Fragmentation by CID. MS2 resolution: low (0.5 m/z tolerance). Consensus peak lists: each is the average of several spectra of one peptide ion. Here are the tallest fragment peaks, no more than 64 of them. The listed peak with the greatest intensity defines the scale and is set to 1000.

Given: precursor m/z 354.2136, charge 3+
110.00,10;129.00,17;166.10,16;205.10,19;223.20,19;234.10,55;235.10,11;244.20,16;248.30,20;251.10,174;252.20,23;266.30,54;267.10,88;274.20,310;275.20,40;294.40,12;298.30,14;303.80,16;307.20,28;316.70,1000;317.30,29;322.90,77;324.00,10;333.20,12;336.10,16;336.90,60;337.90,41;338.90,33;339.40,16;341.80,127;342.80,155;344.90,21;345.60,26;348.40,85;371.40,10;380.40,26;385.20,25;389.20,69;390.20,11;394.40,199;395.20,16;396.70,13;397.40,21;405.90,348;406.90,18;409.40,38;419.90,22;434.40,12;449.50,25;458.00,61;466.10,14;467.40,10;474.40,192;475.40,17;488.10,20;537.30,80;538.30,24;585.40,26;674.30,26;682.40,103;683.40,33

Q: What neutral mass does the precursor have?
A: The m/z less the proton mass (1.00728), all multiplied by 3, is 1059.619 Da.

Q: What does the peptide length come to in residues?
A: A total of 9 residues.

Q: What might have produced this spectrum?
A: LHKPPVDVR
Posterior probability: 99%

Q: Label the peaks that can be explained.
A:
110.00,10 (?);129.00,17 (?);166.10,16 (?);205.10,19 (?);223.20,19 (?);234.10,55 (?);235.10,11 (?);244.20,16 (?);248.30,20 (?);251.10,174 (b2);252.20,23 (?);266.30,54 (?);267.10,88 (?);274.20,310 (y2);275.20,40 (?);294.40,12 (?);298.30,14 (?);303.80,16 (?);307.20,28 (?);316.70,1000 (y8(3+));317.30,29 (?);322.90,77 (?);324.00,10 (?);333.20,12 (?);336.10,16 (?);336.90,60 (b6(2+));337.90,41 (?);338.90,33 (?);339.40,16 (?);341.80,127 (y6(2+));342.80,155 (?);344.90,21 (?);345.60,26 (?);348.40,85 (p-H2O(3+));371.40,10 (?);380.40,26 (?);385.20,25 (?);389.20,69 (y3);390.20,11 (y3 iso1);394.40,199 (b7(2+));395.20,16 (?);396.70,13 (?);397.40,21 (?);405.90,348 (y7(2+));406.90,18 (?);409.40,38 (?);419.90,22 (?);434.40,12 (?);449.50,25 (?);458.00,61 (?);466.10,14 (?);467.40,10 (?);474.40,192 (y8(2+));475.40,17 (?);488.10,20 (?);537.30,80 (?);538.30,24 (?);585.40,26 (y5);674.30,26 (?);682.40,103 (y6);683.40,33 (y6 iso1)

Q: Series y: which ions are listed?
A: y2, y3, y5, y6, y7 and y8.

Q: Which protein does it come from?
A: Monocarboxylate transporter 4 (Slc16a3, O35910), residues 435 to 443.